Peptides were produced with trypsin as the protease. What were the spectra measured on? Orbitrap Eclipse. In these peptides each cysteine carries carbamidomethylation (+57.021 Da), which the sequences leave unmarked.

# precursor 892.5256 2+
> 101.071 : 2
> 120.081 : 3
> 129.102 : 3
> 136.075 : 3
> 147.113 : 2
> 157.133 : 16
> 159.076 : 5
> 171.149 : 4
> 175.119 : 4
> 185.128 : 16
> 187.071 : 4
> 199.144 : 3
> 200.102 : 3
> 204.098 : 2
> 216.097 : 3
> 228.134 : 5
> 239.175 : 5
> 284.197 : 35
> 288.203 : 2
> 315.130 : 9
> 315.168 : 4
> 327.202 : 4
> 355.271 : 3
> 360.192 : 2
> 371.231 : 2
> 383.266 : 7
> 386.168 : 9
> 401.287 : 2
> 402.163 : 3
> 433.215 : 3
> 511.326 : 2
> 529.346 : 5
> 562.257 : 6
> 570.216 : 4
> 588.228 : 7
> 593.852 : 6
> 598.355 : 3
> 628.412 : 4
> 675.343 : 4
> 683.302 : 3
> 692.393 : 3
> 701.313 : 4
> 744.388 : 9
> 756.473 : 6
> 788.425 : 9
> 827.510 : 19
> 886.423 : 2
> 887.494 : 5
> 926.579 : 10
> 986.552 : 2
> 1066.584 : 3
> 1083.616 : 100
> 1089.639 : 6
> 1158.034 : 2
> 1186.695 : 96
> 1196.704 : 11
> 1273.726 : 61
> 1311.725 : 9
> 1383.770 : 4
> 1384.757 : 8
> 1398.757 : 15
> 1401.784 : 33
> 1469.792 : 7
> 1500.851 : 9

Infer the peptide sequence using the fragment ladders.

Charge 2+ and m/z 892.5256 put the neutral mass of the precursor at 1783.037 Da.

y ladder from the C-terminus, baseline water + proton = 19.018:
y1 175.119: +156.101 = R
y2 288.203: +113.084 = L/I
y3 401.287: +113.084 = L/I
y4 529.346: +128.059 = Q
y5 628.412: +99.066 = V
y6 756.473: +128.061 = Q
y7 827.510: +71.037 = A
y8 926.579: +99.069 = V
y9 1089.639: +163.060 = Y
y10 1186.695: +97.056 = P
y11 1273.726: +87.031 = S
y12 1401.784: +128.058 = Q
y13 1500.851: +99.067 = V
Mass difference, last y ion to MH+: 283.19 = an open gap

b ions, from the N-terminus, starting at a proton (1.007):
b2 185.128: +184.121 = a gap (could be A + L/I, in either order)
b3 284.197: +99.069 = V
b4 383.266: +99.069 = V
b5 511.326: +128.060 = Q
b6 598.355: +87.029 = S
b? 1383.770: +785.415 = an open gap
From the final b ion to the whole peptide (MH+ minus water): 382.26 = an open gap

These singly charged ions give only part of the sequence: [184.121]VVQSPYVAQVQLLR. I and L are not distinguished.

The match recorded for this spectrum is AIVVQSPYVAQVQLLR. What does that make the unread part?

AI accounts for the 184.121 gap (calc. 184.121).
Peptide mass: 1783.036 Da (calculated).

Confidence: very high, 99%
Fragment annotation: 101.071 [imm(Q)]; 136.075 [imm(Y)]; 157.133 [a2]; 171.149 [internal VV-CO]; 175.119 [y1]; 185.128 [b2]; 199.144 [internal VV]; 200.102 [internal AQ]; 216.097 [internal QS]; 228.134 [internal VQ]; 284.197 [b3]; 288.203 [y2]; 315.168 [internal VQS]; 327.202 [internal VVQ]; 355.271 [a4]; 360.192 [internal PYV]; 383.266 [b4]; 401.287 [y3]; 511.326 [b5]; 529.346 [y4]; 593.852 [y10^2]; 598.355 [b6]; 628.412 [y5]; 692.393 [y12-H2O^2]; 756.473 [y6]; 827.510 [y7]; 926.579 [y8]; 1089.639 [y9]; 1186.695 [y10]; 1273.726 [y11]; 1383.770 [b13]; 1384.757 [y12-NH3]; 1401.784 [y12]; 1500.851 [y13]
Likely also present: DAQASDIPVVLIENSGR (2+, m/z 892.46): 187.071 [b2]; 315.130 [b3]; 386.168 [b4]; 433.215 [y4]; 562.257 [y5]; 588.228 [b6]; 675.343 [y6]; 701.313 [b7]; 788.425 [y7]; 887.494 [y8]; 1083.616 [y10]; 1196.704 [y11]; 1311.725 [y12]; 1398.757 [y13]; 1469.792 [y14]